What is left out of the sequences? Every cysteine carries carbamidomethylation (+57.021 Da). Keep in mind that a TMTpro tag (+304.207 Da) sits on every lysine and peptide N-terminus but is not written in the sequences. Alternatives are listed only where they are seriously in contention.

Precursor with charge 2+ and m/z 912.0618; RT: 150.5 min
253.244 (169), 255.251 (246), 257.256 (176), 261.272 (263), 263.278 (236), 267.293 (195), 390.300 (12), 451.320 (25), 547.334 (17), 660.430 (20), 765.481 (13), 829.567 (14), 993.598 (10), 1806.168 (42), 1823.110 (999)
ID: LELVAEVSNLK
Reliability: 90%
Could also be: none
Formula: C70[13C]14H145N15[15N]4O24 | Theoretical neutral mass: 1822.1061 Da | Precursor mass error: +1.6 ppm | Bonds covered: 5 of 10 | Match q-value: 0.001 | Order not shown by the fragments: L1-E2, V4-A5, E6-V7, S8-L10
Fragment assignments: {"precursor": 1823.110, "y1": 451.320, "b3": 660.430, "b2": 547.334, "y4": 765.481, "a1": 390.300, "y6": 993.598}

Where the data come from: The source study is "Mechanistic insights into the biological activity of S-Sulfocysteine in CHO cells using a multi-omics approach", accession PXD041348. The sample under study is from Cricetulus griseus. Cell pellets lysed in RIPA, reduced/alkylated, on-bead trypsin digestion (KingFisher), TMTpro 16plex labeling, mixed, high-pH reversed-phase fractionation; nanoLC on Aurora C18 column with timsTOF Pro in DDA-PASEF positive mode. Sample details: run type: fraction series; strain: CHO-K1 GS; material: cells; extract: tryptic peptides, high pH reversed-phase fraction; fraction: fraction 3. For digestion, trypsin was used. Tandem mass spectra were obtained on timsTOF Pro.